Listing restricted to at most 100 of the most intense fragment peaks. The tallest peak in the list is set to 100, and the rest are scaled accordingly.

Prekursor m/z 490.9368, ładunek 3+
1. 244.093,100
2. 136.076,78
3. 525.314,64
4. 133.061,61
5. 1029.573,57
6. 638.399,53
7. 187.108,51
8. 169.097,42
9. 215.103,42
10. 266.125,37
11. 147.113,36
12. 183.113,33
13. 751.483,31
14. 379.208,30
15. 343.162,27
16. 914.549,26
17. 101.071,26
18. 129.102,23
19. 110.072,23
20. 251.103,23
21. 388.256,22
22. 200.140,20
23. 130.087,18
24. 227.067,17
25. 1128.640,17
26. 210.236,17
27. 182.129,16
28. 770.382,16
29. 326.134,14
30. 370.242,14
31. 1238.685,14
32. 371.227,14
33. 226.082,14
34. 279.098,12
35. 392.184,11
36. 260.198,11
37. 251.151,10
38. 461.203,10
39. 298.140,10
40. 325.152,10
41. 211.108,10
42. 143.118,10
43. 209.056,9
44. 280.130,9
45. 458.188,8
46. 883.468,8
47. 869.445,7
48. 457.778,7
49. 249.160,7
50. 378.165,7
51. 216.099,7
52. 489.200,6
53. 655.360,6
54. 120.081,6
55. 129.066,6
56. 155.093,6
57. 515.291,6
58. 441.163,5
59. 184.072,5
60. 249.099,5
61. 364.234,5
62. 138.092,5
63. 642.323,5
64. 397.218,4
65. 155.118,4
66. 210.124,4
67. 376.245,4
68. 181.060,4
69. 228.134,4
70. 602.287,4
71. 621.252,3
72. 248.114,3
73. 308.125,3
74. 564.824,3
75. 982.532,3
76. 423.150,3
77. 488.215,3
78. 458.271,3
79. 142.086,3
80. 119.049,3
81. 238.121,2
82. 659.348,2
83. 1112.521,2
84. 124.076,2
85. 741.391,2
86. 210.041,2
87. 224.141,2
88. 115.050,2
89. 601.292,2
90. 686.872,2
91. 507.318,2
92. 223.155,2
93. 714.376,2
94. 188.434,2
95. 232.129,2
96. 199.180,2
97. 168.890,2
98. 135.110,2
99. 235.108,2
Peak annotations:
m/z 147.113: y1 +K
m/z 260.198: y2 +L
m/z 388.256: y3 +Q
m/z 525.314: y4 +H
m/z 638.399: y5 +L
m/z 751.483: y6 +L
m/z 376.245: y6^2+
m/z 914.549: y7 +Y
m/z 457.778: y7^2+
m/z 1029.573: y8 +D
m/z 515.291: y8^2+
m/z 1128.640: y9 +V
m/z 564.824: y9^2+
m/z 215.103: b2 +VD
m/z 343.162: b3 +Q
m/z 129.102: y1-H2O
m/z 130.087: y1-NH3
m/z 370.242: y3-H2O
m/z 371.227: y3-NH3
m/z 1238.685: y10-H2O
m/z 325.152: b3-H2O
m/z 326.134: b3-NH3
m/z 187.108: a2
m/z 200.140: internal QV-CO
m/z 216.099: internal DQ-CO
m/z 223.155: internal LH-CO
m/z 228.134: internal QV
m/z 244.093: internal DQ
m/z 251.103: internal DY-CO
m/z 251.151: internal LH
m/z 266.125: internal HQ
m/z 279.098: internal DY
m/z 364.234: internal LLH
m/z 378.165: internal VDY
m/z 379.208: internal LHQ
m/z 392.184: internal DYL
m/z 458.188: internal DQVD
m/z 101.071: Q immonium
m/z 110.072: H immonium
m/z 136.076: Y immonium
Ranked matches: {"VDQVDYLLHQLK": "99%"}
Elemental formula: C67H107N17O20 | Calculated mass: 1469.7878 Da | Matched intensity: 69% | Backbone bonds with an ion: 10 of 11 | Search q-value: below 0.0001 | Neutral mass: 1469.789 Da | Residues the ladder does not order: V1-D2

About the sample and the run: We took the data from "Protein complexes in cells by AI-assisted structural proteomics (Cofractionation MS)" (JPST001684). The sample under study is from Bacillus subtilis subsp. subtilis str. 168. Sample details: strain: 168. Cleaved with trypsin. Acquisition instrument: Q Exactive.